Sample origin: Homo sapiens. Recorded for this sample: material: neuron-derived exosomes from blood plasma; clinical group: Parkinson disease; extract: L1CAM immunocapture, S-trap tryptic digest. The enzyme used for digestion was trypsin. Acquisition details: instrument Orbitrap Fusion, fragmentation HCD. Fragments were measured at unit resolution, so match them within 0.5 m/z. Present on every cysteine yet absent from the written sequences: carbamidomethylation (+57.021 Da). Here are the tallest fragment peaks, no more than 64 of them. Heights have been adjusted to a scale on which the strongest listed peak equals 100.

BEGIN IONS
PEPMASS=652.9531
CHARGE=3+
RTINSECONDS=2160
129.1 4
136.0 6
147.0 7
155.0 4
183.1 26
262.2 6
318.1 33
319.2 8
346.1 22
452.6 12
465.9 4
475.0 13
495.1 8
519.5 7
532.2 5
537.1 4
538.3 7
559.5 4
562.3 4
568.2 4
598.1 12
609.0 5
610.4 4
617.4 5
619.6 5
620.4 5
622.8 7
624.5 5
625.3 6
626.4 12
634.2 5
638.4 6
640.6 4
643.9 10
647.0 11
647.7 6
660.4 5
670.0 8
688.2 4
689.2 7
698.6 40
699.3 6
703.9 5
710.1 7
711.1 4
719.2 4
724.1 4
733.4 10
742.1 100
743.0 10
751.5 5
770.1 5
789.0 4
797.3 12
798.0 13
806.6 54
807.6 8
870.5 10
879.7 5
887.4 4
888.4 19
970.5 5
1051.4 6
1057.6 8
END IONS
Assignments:
262.2 y2 +SR
519.5 y4 +QE
970.5 y9
1057.6 y10 +S
598.1 y11++ +H
626.4 y12++ +G
670.0 y13++ +S
698.6 y14++ +G
742.1 y15++ +S
806.6 y16++ +E
888.4 y17++ +Y
183.1 b2 +[+27.9949]-GP
346.1 b3 +Y
475.0 b4 +E
562.3 b5 +S
622.8 b13++
638.4 y5-H2O
797.3 y16-H2O++
688.2 b7-H2O
155.0 a2
318.1 a3
647.0 p-H2O+++
136.0 immonium Y
Hits:
1) [+27.9949]-GPYESGSGHSSGLGHQESR, likely